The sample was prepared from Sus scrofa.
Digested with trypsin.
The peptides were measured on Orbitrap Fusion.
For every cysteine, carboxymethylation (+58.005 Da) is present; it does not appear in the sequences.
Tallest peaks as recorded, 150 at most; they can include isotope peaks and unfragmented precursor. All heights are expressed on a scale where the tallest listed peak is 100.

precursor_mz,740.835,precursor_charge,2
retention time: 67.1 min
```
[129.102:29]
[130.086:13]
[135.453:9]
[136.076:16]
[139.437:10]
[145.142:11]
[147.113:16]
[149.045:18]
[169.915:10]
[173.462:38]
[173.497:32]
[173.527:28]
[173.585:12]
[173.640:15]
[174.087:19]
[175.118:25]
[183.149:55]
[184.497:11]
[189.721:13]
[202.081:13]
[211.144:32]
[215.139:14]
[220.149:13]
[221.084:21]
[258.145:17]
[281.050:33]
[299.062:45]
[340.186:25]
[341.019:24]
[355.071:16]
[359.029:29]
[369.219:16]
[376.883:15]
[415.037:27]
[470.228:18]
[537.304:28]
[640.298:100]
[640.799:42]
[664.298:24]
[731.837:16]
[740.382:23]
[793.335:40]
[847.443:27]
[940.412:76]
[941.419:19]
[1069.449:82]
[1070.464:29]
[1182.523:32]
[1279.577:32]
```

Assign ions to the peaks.
y1-H2O+	129.102
y1-NH3+	130.086
y1+	147.113
a2+	174.087
internal PI-CO	183.149
b2+	202.081
internal PI	211.144
y2-H2O+	258.145
internal PIE	340.186
y10++	640.298
y10++ 13C	640.799
y5+	664.298
precursor-H2O++	731.837
y6+	793.335
y7+	940.412
y7+ 13C	941.419
y8+	1069.449
y9+	1182.523
y10+	1279.577

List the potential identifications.
1. NSPIEFECINEK (0.99)

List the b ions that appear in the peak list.
b2.

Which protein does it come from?
Copine-3 (WWP1, A0A8D1GC38), residues 280 to 291; it is shared, with other genes numbering 1.

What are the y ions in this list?
y1, y5, y6, y7, y8, y9 and y10.